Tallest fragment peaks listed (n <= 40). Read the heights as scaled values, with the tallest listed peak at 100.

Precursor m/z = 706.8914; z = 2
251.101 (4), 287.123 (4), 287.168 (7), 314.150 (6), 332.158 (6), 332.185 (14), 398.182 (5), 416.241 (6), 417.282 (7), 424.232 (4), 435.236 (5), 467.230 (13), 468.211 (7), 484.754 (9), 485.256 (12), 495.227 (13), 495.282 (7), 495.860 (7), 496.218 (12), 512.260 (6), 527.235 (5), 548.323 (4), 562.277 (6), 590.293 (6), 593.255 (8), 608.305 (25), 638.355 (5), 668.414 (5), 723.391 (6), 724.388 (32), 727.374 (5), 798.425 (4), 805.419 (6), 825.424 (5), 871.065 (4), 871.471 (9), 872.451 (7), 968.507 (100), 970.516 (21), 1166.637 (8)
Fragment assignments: 724.388: y(6), 871.471: y(7) +F, 968.507: y(8) +P, 484.754: y(8)++, 314.150: int. PFS-H2O, 332.158: int. PFS, 495.227: int. PFSY, 608.305: int. PFSYL
Suggested sequence: IAFIPFSYLVDK (confidence 0.90)
Error: -4.9 ppm | Intensity explained: 47% | Backbone bonds with an ion: 3 of 11 | Source protein: Angiotensin-converting enzyme-like protein Ace3 (Ace3, D0G895) | Stretches of unproven order: I1-I4, S7-K12

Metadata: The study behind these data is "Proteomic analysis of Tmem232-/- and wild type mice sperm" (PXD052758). Sample species: Mus musculus. Experimental condition: material: sperm from caudal epididymis; time: 8 weeks old; multiplexed genotypes: Tmem232 knockout and wild type. Protein digestion was performed with trypsin. For these measurements the instrument was timsTOF Pro. Note that fragments of known charge are reported as if singly charged.